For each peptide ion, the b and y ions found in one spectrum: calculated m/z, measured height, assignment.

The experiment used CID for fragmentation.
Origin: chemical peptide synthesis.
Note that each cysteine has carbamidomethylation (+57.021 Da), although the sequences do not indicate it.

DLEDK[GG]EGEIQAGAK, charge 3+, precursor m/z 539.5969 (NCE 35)
m/z: 229.118; Int: 220 b(2)
m/z: 275.171; Int: 30 y(3)
m/z: 294.179; Int: 70 y(6) 2+
m/z: 346.208; Int: 110 y(4)
m/z: 358.161; Int: 110 b(3)
m/z: 387.211; Int: 90 y(8) 2+
m/z: 422.688; Int: 70 b(6) 2+
m/z: 451.733; Int: 80 y(9) 2+
m/z: 473.188; Int: 60 b(4)
m/z: 474.267; Int: 260 y(5)
m/z: 515.720; Int: 250 b(8) 2+
m/z: 572.801; Int: 200 y(10) 2+
m/z: 587.351; Int: 330 y(6)
m/z: 630.315; Int: 390 y(11) 2+
m/z: 636.291; Int: 90 b(10) 2+
m/z: 671.810; Int: 50 b(11) 2+
m/z: 694.836; Int: 999 y(12) 2+
m/z: 700.320; Int: 110 b(12) 2+
m/z: 715.326; Int: 50 b(5)
m/z: 716.394; Int: 70 y(7)
m/z: 735.839; Int: 40 b(13) 2+
m/z: 751.378; Int: 30 y(13) 2+
m/z: 773.415; Int: 90 y(8)
m/z: 844.368; Int: 70 b(6)
m/z: 901.390; Int: 30 b(7)
m/z: 902.458; Int: 20 y(9)
m/z: 1030.432; Int: 70 b(8)

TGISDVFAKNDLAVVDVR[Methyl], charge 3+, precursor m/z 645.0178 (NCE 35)
m/z: 272.160; Int: 20 b(3)
m/z: 288.203; Int: 190 y(2)
m/z: 301.187; Int: 40 y(5) 2+
m/z: 336.706; Int: 20 y(6) 2+
m/z: 359.193; Int: 20 b(4)
m/z: 393.248; Int: 20 y(7) 2+
m/z: 403.230; Int: 270 y(3)
m/z: 474.219; Int: 40 b(5)
m/z: 502.298; Int: 999 y(4)
m/z: 507.783; Int: 20 y(9) 2+
m/z: 517.269; Int: 20 b(10) 2+
m/z: 571.830; Int: 50 y(10) 2+
m/z: 573.288; Int: 130 b(6)
m/z: 574.783; Int: 190 b(11) 2+
m/z: 601.367; Int: 829 y(5)
m/z: 607.349; Int: 90 y(11) 2+
m/z: 631.325; Int: 270 b(12) 2+
m/z: 666.843; Int: 370 b(13) 2+
m/z: 672.404; Int: 709 y(6)
m/z: 680.883; Int: 120 y(12) 2+
m/z: 716.378; Int: 809 b(14) 2+
m/z: 720.356; Int: 70 b(7)
m/z: 730.417; Int: 70 y(13) 2+
m/z: 765.912; Int: 100 b(15) 2+
m/z: 785.488; Int: 60 y(7)
m/z: 787.930; Int: 80 y(14) 2+
m/z: 791.393; Int: 120 b(8)
m/z: 823.425; Int: 140 b(16) 2+
m/z: 831.446; Int: 300 y(15) 2+
m/z: 872.959; Int: 30 b(17) 2+
m/z: 887.989; Int: 60 y(16) 2+
m/z: 900.515; Int: 20 y(8)
m/z: 916.499; Int: 20 y(17) 2+
m/z: 919.488; Int: 30 b(9)
m/z: 1148.558; Int: 60 b(11)
m/z: 1261.642; Int: 30 b(12)
m/z: 1332.679; Int: 40 b(13)

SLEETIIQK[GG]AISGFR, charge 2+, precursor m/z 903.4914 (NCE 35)
m/z: 322.187; Int: 40 y(2)
m/z: 330.166; Int: 30 b(3)
m/z: 379.209; Int: 380 y(3)
m/z: 459.209; Int: 70 b(4)
m/z: 466.241; Int: 999 y(4)
m/z: 510.783; Int: 20 y(8) 2+
m/z: 560.256; Int: 110 b(5)
m/z: 567.325; Int: 40 y(9) 2+
m/z: 579.325; Int: 529 y(5)
m/z: 623.867; Int: 30 y(10) 2+
m/z: 650.362; Int: 699 y(6)
m/z: 673.340; Int: 250 b(6)
m/z: 674.391; Int: 170 y(11) 2+
m/z: 714.391; Int: 10 b(12) 2+
m/z: 738.912; Int: 80 y(12) 2+
m/z: 786.424; Int: 140 b(7)
m/z: 803.433; Int: 120 y(13) 2+
m/z: 859.975; Int: 50 y(14) 2+
m/z: 892.500; Int: 390 y(7)
m/z: 914.483; Int: 60 b(8)
m/z: 1020.559; Int: 829 y(8)
m/z: 1133.643; Int: 959 y(9)
m/z: 1156.621; Int: 170 b(9)
m/z: 1227.658; Int: 170 b(10)
m/z: 1246.727; Int: 220 y(10)
m/z: 1340.742; Int: 390 b(11)
m/z: 1347.774; Int: 140 y(11)
m/z: 1427.774; Int: 210 b(12)
m/z: 1476.817; Int: 30 y(12)
m/z: 1484.796; Int: 30 b(13)
m/z: 1631.864; Int: 130 b(14)

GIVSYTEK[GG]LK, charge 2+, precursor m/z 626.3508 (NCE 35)
m/z: 260.197; Int: 40 y(2)
m/z: 270.181; Int: 120 b(3)
m/z: 357.213; Int: 90 b(4)
m/z: 448.248; Int: 80 y(6) 2+
m/z: 491.764; Int: 150 y(7) 2+
m/z: 502.335; Int: 270 y(3)
m/z: 520.277; Int: 60 b(5)
m/z: 541.298; Int: 999 y(8) 2+
m/z: 597.840; Int: 50 y(9) 2+
m/z: 631.377; Int: 80 y(4)
m/z: 732.425; Int: 719 y(5)
m/z: 750.367; Int: 30 b(7)
m/z: 895.488; Int: 420 y(6)
m/z: 982.520; Int: 859 y(7)
m/z: 992.505; Int: 70 b(8)
m/z: 1081.589; Int: 150 y(8)
m/z: 1105.589; Int: 180 b(9)

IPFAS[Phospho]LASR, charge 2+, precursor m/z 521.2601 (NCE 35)
m/z: 175.119; Int: 50 y(1)
m/z: 211.144; Int: 70 b(2)
m/z: 262.151; Int: 50 y(2)
m/z: 333.188; Int: 70 y(3)
m/z: 358.213; Int: 20 b(3)
m/z: 416.192; Int: 699 y(7) 2+
m/z: 429.250; Int: 50 b(4)
m/z: 446.272; Int: 110 y(4)
m/z: 464.718; Int: 999 y(8) 2+
m/z: 596.248; Int: 20 b(5)
m/z: 613.271; Int: 40 y(5)
m/z: 684.308; Int: 40 y(6)
m/z: 709.332; Int: 10 b(6)
m/z: 780.369; Int: 30 b(7)
m/z: 831.376; Int: 150 y(7)
m/z: 867.401; Int: 20 b(8)
m/z: 928.429; Int: 40 y(8)

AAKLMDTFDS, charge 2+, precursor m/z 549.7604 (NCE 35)
m/z: 221.077; Int: 120 y(2)
m/z: 258.154; Int: 10 b(5) 2+
m/z: 271.176; Int: 30 b(3)
m/z: 366.191; Int: 20 b(7) 2+
m/z: 368.145; Int: 100 y(3)
m/z: 384.261; Int: 170 b(4)
m/z: 439.726; Int: 40 b(8) 2+
m/z: 469.193; Int: 140 y(4)
m/z: 478.723; Int: 300 y(8) 2+
m/z: 497.239; Int: 999 b(9) 2+
m/z: 514.242; Int: 200 y(9) 2+
m/z: 515.301; Int: 929 b(5)
m/z: 584.220; Int: 360 y(5)
m/z: 630.328; Int: 160 b(6)
m/z: 715.260; Int: 90 y(6)
m/z: 731.376; Int: 130 b(7)
m/z: 828.344; Int: 170 y(7)
m/z: 878.444; Int: 290 b(8)
m/z: 956.439; Int: 80 y(8)
m/z: 993.471; Int: 150 b(9)

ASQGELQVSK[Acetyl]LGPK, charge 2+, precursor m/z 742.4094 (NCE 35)
m/z: 244.166; Int: 80 y(2)
m/z: 287.135; Int: 30 b(3)
m/z: 301.187; Int: 290 y(3)
m/z: 344.156; Int: 20 b(4)
m/z: 385.742; Int: 10 y(7) 2+
m/z: 414.271; Int: 200 y(4)
m/z: 473.199; Int: 110 b(5)
m/z: 506.314; Int: 10 y(9) 2+
m/z: 535.777; Int: 30 b(10) 2+
m/z: 570.835; Int: 390 y(10) 2+
m/z: 584.377; Int: 240 y(5)
m/z: 586.283; Int: 180 b(6)
m/z: 592.320; Int: 30 b(11) 2+
m/z: 620.830; Int: 30 b(12) 2+
m/z: 663.375; Int: 340 y(12) 2+
m/z: 669.357; Int: 60 b(13) 2+
m/z: 671.409; Int: 999 y(6)
m/z: 706.891; Int: 130 y(13) 2+
m/z: 714.342; Int: 420 b(7)
m/z: 770.477; Int: 619 y(7)
m/z: 813.410; Int: 410 b(8)
m/z: 898.536; Int: 639 y(8)
m/z: 900.442; Int: 90 b(9)
m/z: 1011.620; Int: 460 y(9)
m/z: 1070.548; Int: 130 b(10)
m/z: 1140.662; Int: 80 y(10)
m/z: 1183.632; Int: 370 b(11)
m/z: 1197.684; Int: 240 y(11)
m/z: 1240.653; Int: 150 b(12)
m/z: 1337.706; Int: 50 b(13)

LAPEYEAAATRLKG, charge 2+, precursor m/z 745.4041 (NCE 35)
m/z: 473.319; Int: 30 y(4)
m/z: 540.296; Int: 20 y(10) 2+
m/z: 574.367; Int: 50 y(5)
m/z: 587.299; Int: 10 b(11) 2+
m/z: 645.404; Int: 70 y(6)
m/z: 653.344; Int: 999 y(12) 2+
m/z: 688.862; Int: 60 y(13) 2+
m/z: 703.330; Int: 20 b(6)
m/z: 707.888; Int: 20 b(13) 2+
m/z: 716.441; Int: 60 y(7)
m/z: 774.367; Int: 20 b(7)
m/z: 787.478; Int: 70 y(8)
m/z: 845.404; Int: 20 b(8)
m/z: 916.521; Int: 70 y(9)
m/z: 1079.584; Int: 60 y(10)
m/z: 1173.590; Int: 30 b(11)
m/z: 1286.674; Int: 50 b(12)
m/z: 1305.680; Int: 20 y(12)

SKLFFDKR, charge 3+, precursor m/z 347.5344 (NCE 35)
m/z: 152.111; Int: 10 y(2) 2+
m/z: 175.119; Int: 70 y(1)
m/z: 216.134; Int: 40 b(2)
m/z: 283.158; Int: 60 y(4) 2+
m/z: 303.214; Int: 100 y(2)
m/z: 312.181; Int: 20 b(5) 2+
m/z: 329.218; Int: 999 b(3)
m/z: 356.692; Int: 70 y(5) 2+
m/z: 413.235; Int: 539 y(6) 2+
m/z: 418.241; Int: 60 y(3)
m/z: 476.287; Int: 30 b(4)
m/z: 477.282; Int: 70 y(7) 2+
m/z: 565.309; Int: 80 y(4)

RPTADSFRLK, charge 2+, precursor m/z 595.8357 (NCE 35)
m/z: 254.161; Int: 80 b(2)
m/z: 260.197; Int: 20 y(2)
m/z: 271.140; Int: 20 b(5) 2+
m/z: 314.656; Int: 10 b(6) 2+
m/z: 355.209; Int: 10 b(3)
m/z: 388.190; Int: 10 b(7) 2+
m/z: 416.298; Int: 30 y(3)
m/z: 418.735; Int: 10 y(7) 2+
m/z: 426.246; Int: 40 b(4)
m/z: 466.241; Int: 350 b(8) 2+
m/z: 469.259; Int: 40 y(8) 2+
m/z: 517.785; Int: 80 y(9) 2+
m/z: 522.783; Int: 450 b(9) 2+
m/z: 541.273; Int: 999 b(5)
m/z: 563.366; Int: 80 y(4)
m/z: 628.305; Int: 40 b(6)
m/z: 650.398; Int: 829 y(5)
m/z: 765.425; Int: 40 y(6)
m/z: 775.373; Int: 70 b(7)
m/z: 836.462; Int: 40 y(7)
m/z: 931.474; Int: 30 b(8)
m/z: 937.510; Int: 60 y(8)
m/z: 1034.563; Int: 260 y(9)
m/z: 1044.558; Int: 20 b(9)